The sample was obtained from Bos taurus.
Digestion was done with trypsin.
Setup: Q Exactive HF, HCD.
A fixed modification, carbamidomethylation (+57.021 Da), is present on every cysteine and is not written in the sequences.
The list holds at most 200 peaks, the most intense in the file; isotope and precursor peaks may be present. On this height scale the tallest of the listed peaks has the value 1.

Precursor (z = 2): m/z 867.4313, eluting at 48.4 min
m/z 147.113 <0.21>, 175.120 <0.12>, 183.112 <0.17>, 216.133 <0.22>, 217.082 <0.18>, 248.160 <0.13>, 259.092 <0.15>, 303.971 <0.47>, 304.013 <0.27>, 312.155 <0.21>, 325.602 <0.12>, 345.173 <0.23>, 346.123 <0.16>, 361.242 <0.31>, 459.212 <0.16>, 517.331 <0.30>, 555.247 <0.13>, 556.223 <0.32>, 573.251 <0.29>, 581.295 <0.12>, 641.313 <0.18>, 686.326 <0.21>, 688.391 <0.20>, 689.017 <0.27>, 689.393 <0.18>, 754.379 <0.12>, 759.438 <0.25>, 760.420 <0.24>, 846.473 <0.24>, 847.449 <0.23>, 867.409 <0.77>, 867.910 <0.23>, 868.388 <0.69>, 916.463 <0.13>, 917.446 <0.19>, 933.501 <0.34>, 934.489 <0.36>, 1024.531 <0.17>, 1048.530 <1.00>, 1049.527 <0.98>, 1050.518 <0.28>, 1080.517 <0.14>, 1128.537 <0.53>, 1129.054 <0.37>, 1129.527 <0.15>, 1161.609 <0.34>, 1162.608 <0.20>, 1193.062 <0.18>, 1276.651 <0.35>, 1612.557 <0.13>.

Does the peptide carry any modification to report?
No, none.

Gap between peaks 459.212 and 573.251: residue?
The interval measures 114.039 and matches asparagine (N), residue mass 114.043.

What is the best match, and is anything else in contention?
LSEENIDSSAGNGVLTK
Chance of being right: 0.99
Other possibilities: none found

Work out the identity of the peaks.
147.113  y1+
183.112  b2-H2O+
217.082  int. SE
248.160  y2+
259.092  int. EE
312.155  b3-H2O+
346.123  int. SEE
361.242  y3+
459.212  b4+
517.331  y5+
555.247  b5-H2O+
556.223  b5-NH3+
573.251  b5+
686.326  b6+
688.391  y7+
689.393  y7+ isotope
759.438  y8+
846.473  y9+
916.463  y10-NH3+
933.501  y10+
1048.530  y11+
1049.527  y11+ isotope
1161.609  y12+
1162.608  y12+ isotope